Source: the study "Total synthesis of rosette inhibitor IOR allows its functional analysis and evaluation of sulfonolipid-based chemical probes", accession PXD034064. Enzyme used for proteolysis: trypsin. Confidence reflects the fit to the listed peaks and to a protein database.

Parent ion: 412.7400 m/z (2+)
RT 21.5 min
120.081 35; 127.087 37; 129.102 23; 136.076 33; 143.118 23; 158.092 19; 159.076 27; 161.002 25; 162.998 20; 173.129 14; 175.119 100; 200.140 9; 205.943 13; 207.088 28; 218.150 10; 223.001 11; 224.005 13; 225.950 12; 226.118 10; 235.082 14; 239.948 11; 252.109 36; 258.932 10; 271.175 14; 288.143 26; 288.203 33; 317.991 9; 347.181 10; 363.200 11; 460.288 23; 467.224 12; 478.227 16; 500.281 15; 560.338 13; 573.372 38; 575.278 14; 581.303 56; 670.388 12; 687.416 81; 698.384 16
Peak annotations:
y1 175.119
y2 288.203
y4 460.288
y5 573.372
y6 687.416
b2 252.109
y1-NH3 158.092
y2-NH3 271.175
y6-NH3 670.388
b2-NH3 235.082
b3-H2O 347.181
Candidates, best first:
1. HNITALR	0.99
Molecular formula: C35H61N13O10; Calculated monoisotopic mass: 823.4664 Da; Precursor error: -1.2 ppm; Share of listed intensity explained: 41%; Bonds covered: 5 of 6; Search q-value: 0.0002; Source protein: T-complex protein 1 subunit gamma (PTSG_06459, F2UFV4); Measured neutral mass: 823.465 Da; Order taken from the database: T4-A5